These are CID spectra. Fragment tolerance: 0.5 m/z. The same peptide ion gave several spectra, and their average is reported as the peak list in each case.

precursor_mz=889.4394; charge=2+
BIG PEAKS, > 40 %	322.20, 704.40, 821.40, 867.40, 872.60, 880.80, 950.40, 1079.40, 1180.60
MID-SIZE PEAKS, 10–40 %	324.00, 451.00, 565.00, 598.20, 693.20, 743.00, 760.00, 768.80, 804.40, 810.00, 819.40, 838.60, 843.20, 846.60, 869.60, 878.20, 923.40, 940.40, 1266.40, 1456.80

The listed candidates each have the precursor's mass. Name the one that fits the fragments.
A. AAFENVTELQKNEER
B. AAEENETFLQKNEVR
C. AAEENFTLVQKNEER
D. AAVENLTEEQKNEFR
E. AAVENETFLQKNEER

D, peptide AAVENLTEEQKNEFR.

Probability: 98%
Fragment ions: [(322.20, "y2"), (451.00, "y3"), (565.00, "y4"), (693.20, "y5"), (821.40, "y6"), (950.40, "y7"), (1079.40, "y8"), (1180.60, "y9"), (704.40, "y11²⁺"), (768.80, "y12²⁺"), (598.20, "b6"), (1456.80, "b13"), (760.00, "y12-H2O²⁺")]